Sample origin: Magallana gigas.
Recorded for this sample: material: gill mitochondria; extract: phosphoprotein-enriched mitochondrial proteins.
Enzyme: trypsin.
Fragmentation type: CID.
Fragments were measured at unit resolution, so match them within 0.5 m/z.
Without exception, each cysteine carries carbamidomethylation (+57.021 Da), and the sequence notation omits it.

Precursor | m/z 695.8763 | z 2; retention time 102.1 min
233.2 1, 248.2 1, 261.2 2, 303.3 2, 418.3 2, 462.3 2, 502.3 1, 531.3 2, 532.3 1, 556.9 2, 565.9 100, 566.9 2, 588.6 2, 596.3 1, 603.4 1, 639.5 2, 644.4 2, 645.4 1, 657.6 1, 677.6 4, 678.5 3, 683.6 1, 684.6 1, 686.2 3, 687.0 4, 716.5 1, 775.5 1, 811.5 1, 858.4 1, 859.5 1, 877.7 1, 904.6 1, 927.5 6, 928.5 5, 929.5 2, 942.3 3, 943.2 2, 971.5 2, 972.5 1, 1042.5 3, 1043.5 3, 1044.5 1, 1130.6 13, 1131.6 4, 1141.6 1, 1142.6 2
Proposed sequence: LFPEETEAILTK (90%)
Theoretical neutral mass: 1389.7391 Da | Precursor error: -0.8 ppm | Explained intensity: 62% | Bonds covered: 1 of 11 | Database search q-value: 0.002 | Neutral mass: 1389.738 Da
Assignments:
565.9 → y10++
1130.6 → y10+
1131.6 → y10+ 13C
687.0 → parent-H2O++
556.9 → y10-H2O++